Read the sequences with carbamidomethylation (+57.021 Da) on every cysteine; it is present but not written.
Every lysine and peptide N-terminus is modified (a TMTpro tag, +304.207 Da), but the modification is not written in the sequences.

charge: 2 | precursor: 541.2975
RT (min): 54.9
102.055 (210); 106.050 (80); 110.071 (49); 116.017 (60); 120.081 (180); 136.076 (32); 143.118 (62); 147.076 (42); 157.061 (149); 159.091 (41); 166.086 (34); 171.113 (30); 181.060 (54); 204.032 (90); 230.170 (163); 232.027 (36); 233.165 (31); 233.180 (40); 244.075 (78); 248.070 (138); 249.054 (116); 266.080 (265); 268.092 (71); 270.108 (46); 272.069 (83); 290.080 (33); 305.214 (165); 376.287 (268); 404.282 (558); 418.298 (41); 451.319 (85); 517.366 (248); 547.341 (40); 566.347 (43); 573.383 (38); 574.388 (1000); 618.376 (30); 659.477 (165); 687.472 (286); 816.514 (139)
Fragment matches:
* 574.39 = b3
* 404.28 = b1
* 687.47 = b4
* 376.29 = a1
* 266.08 = y2
* 517.37 = b2
* 102.06 = imm(E)
* 659.48 = a4
* 305.21 = intact tag
* 816.51 = b5
* 248.07 = y2-H2O
* 272.07 = int. EC-H2O
* 106.05 = y1
* 143.12 = int. IG-CO
* 290.08 = int. EC
* 171.11 = int. IG
Candidates:
  VIGIECS, secure
Theoretical neutral mass: 1080.5810 Da | Precursor mass error: -0.5 ppm | Cleavages seen: 6 of 6 | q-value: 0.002 | From protein: Protein arginine N-methyltransferase 1 (PRMT1, Q99873) | Position in protein: 114-120 | Taxon: Homo sapiens | Specificity: one end was not made by the enzyme | Residues the ladder does not order: none

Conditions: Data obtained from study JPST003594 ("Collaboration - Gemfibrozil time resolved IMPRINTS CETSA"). The sample analysed here came from Homo sapiens. Recorded for this sample: strain: PC3; fraction: 8. Proteolysis was carried out with trypsin. Spectra were acquired by HCD fragmentation; the instrument was Q Exactive.